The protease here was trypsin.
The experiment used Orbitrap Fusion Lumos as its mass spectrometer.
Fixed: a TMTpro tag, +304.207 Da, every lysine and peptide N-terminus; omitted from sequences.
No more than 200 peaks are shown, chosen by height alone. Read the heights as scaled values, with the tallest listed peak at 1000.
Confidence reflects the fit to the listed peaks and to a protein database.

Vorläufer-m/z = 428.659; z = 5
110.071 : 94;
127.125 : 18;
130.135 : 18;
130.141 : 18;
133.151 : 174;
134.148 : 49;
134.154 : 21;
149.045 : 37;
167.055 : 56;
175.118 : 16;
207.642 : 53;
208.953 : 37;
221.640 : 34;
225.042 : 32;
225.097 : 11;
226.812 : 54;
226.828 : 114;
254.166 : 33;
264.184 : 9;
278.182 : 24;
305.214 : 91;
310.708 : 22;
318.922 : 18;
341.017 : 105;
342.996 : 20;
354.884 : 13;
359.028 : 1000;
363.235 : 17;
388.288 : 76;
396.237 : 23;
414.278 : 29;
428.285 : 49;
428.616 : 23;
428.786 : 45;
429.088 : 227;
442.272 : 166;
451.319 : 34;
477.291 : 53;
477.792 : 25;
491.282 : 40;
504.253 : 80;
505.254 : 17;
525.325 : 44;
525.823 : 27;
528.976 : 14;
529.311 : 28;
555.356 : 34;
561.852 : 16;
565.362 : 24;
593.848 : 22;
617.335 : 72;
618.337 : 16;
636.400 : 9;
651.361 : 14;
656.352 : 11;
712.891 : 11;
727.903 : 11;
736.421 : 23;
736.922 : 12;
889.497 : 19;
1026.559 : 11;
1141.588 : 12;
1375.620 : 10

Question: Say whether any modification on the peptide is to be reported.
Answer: No modifications to list.

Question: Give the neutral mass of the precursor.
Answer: M = (m/z − 1.00728) × 5 = 2138.259 Da.

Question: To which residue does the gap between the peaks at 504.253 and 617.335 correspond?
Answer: It works out to 113.082, which fits leucine or isoleucine (L/I) (residue mass 113.084).

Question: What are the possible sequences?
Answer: HILGLDHKISNQR - high

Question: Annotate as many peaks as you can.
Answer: y1 at 175.118, y4 at 504.253, y5 at 617.335, y6(2+) at 525.325, y7(2+) at 593.848, y7(3+) at 396.237, y8(2+) at 651.361, y10(2+) at 736.421, y10(3+) at 491.282, y11(3+) at 528.976, b1 at 442.272, b1(2+) at 221.640, b2 at 555.356, b2(2+) at 278.182, b4(2+) at 363.235, b6(2+) at 477.291, y10-NH3(2+) at 727.903, a1 at 414.278, H immonium at 110.071, tag ion at 305.214, reporter ion at 127.125, reporter ion at 130.135, reporter ion at 130.141, reporter ion at 133.151, reporter ion at 134.148, reporter ion at 134.154, b6(2+) isotope at 477.792, y4 isotope at 505.254, y6(2+) isotope at 525.823, y5 isotope at 618.337, y10(2+) isotope at 736.922

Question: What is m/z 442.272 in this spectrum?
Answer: What appears at m/z 442.272 is b1, namely the first residue (H), charge 1+.

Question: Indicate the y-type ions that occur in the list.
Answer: y1, y4, y5, y6, y7, y8, y10 and y11.

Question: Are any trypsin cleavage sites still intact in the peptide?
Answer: Count: 1. Location: after K8.

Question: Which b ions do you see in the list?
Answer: b1, b2, b4 and b6.